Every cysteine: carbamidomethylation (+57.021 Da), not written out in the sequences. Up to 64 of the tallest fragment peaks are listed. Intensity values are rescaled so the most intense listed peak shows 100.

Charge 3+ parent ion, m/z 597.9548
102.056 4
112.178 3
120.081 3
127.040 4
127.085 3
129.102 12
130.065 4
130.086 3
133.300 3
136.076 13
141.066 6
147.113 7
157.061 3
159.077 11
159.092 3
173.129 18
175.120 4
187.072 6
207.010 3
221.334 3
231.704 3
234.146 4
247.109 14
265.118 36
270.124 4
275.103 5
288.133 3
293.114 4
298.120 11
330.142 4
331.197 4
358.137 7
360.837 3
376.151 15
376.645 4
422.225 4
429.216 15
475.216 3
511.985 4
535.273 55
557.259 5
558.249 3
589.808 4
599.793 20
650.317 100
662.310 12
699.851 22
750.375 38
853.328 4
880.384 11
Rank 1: EYTVTEPEREGAAPSR
Reliability: fairly high
Next best: nothing close
Backbone bonds with an ion: 7 of 15
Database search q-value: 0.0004
Neutral mass: 1790.843 Da
Matched peaks:
102.056 4 a1
112.178 3 unknown
120.081 3 unknown
127.040 4 unknown
127.085 3 unknown
129.102 12 unknown
130.065 4 unknown
130.086 3 unknown
133.300 3 unknown
136.076 13 imm(Y)
141.066 6 unknown
147.113 7 unknown
157.061 3 unknown
159.077 11 internal EG-CO
159.092 3 unknown
173.129 18 unknown
175.120 4 y1
187.072 6 internal EG
207.010 3 unknown
221.334 3 unknown
231.704 3 unknown
234.146 4 unknown
247.109 14 unknown
265.118 36 a2
270.124 4 unknown
275.103 5 b2-H2O
288.133 3 unknown
293.114 4 b2
298.120 11 unknown
330.142 4 unknown
331.197 4 unknown
358.137 7 unknown
360.837 3 unknown
376.151 15 b3-H2O
376.645 4 unknown
422.225 4 y8^2+
429.216 15 unknown
475.216 3 b4-H2O
511.985 4 unknown
535.273 55 y10^2+
557.259 5 unknown
558.249 3 unknown
589.808 4 unknown
599.793 20 y11^2+
650.317 100 y12^2+
662.310 12 unknown
699.851 22 y13^2+
750.375 38 y14^2+
853.328 4 unknown
880.384 11 unknown

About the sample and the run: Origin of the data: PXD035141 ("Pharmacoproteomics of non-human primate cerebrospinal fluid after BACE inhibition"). Origin (species): Macaca mulatta. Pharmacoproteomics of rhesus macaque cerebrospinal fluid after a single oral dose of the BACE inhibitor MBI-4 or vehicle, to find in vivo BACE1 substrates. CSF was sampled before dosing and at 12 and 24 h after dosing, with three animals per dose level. Experimental condition: material: cerebrospinal fluid. Protease used: trypsin. Instrument: Q Exactive, HCD.